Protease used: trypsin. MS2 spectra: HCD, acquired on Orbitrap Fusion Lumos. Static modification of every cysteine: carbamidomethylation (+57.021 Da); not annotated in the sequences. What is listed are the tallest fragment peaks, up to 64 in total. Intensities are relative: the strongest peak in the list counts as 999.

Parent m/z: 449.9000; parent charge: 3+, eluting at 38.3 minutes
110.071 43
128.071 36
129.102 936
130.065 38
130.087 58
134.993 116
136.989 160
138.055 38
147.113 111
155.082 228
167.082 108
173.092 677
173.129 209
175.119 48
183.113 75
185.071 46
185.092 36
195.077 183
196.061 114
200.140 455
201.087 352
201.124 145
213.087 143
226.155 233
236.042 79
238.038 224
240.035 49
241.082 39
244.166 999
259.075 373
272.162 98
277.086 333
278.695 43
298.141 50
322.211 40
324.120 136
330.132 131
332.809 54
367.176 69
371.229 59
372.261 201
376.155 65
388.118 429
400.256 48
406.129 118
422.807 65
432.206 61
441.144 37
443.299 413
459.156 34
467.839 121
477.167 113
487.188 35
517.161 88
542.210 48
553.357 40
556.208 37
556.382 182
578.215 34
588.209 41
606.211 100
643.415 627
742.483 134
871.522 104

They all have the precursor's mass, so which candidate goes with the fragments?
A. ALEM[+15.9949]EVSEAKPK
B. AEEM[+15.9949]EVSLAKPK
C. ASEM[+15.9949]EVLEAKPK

B, which is AEEM[+15.9949]EVSLAKPK.

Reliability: 99%
Annotated peaks: 147.11 (y1); 244.17 (y2); 372.26 (y3); 443.30 (y4); 556.38 (y5); 278.70 (y5++); 643.42 (y6); 322.21 (y6++); 742.48 (y7); 871.52 (y8); 201.09 (b2); 330.13 (b3); 477.17 (b4); 606.21 (b5); 129.10 (y1-H2O); 130.09 (y1-NH3); 226.16 (y2-H2O); 459.16 (b4-H2O); 542.21 (b5-CH4SO); 173.09 (a2); 578.22 (a5); 173.13 (internal-SL-CO); 183.11 (internal-SL-H2O); 200.14 (internal-AK); 201.12 (internal-SL); 259.08 (internal-EM[+15.9949]-H2O); 272.16 (internal-SLA); 277.09 (internal-EM[+15.9949]); 371.23 (internal-VSLA); 376.16 (internal-M[+15.9949]EV); 388.12 (internal-EEM[+15.9949]-H2O); 400.26 (internal-SLAK); 406.13 (internal-EEM[+15.9949])